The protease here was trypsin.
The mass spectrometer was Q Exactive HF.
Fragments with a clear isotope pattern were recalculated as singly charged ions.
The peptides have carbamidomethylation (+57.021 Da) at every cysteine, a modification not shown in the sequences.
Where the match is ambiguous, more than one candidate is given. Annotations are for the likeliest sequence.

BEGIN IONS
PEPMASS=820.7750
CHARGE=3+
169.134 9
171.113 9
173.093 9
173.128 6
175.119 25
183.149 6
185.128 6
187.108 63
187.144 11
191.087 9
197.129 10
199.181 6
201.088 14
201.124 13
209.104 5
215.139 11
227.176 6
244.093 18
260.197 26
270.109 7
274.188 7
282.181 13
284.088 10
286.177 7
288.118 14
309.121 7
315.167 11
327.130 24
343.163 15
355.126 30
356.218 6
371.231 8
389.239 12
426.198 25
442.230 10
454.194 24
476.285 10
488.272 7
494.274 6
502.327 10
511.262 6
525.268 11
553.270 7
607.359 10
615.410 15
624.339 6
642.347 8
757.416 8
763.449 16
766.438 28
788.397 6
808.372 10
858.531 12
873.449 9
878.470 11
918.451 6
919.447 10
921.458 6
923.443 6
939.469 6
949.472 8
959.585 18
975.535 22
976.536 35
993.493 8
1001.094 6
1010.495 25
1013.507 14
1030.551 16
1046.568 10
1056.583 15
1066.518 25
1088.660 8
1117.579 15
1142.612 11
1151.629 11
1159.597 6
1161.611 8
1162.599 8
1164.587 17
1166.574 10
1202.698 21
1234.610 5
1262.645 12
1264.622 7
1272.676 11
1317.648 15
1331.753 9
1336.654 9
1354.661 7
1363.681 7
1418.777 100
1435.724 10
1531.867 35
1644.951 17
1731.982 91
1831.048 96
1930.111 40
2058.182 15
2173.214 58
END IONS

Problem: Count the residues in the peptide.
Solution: The peptide is 24 residues long.

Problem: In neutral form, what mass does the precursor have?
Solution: Taking the proton mass 1.00728 off the m/z and then multiplying by 3 gives 2459.303 Da.

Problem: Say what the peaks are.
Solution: y2 +LK = 260.197, y3 +E = 389.239, y4 +L = 502.327, y5 +L = 615.410, y8 +SGV = 858.531, y9 +T = 959.585, y11 +DK = 1202.698, y12 +E = 1331.753, y13 +S = 1418.777, y14 +I = 1531.867, y14^2+ = 766.438, y15 +L = 1644.951, y16 +S = 1731.982, y17 +V = 1831.048, y18 +V = 1930.111, y19^2+ +A = 1001.094, y20 +G = 2058.182, y21 +N(deam) = 2173.214, y22^2+ +E = 1151.629, b3 +SAE = 288.118, y3-H2O = 371.231, y14-H2O^2+ = 757.416, y22-H2O^2+ = 1142.612, b3-H2O = 270.109, internal-AV = 171.113, internal-AE-CO = 173.093, internal-SL-CO = 173.128, internal-VS = 187.108, internal-LI-CO = 199.181, internal-AE = 201.088, internal-SL = 201.124, internal-LI = 227.176, internal-N(deam)GA = 244.093, internal-VVS = 286.177, internal-N(deam)GAV = 343.163, internal-LLE = 356.218

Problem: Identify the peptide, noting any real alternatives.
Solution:
1) SAEN(deam)GAVVSLISEDKTSGVLLELK 95%

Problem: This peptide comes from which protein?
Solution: Elongation factor Ts (tsf, A0ABY3YYW5), residues 56 to 79.

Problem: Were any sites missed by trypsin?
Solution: The chain stayed uncut after K15, which makes 1.

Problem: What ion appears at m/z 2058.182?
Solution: The annotation at m/z 2058.182 is y20, which stands for the last 20 residues (GAVVSLISEDKTSGVLLELK), charge 1+.

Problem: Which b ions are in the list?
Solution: b3.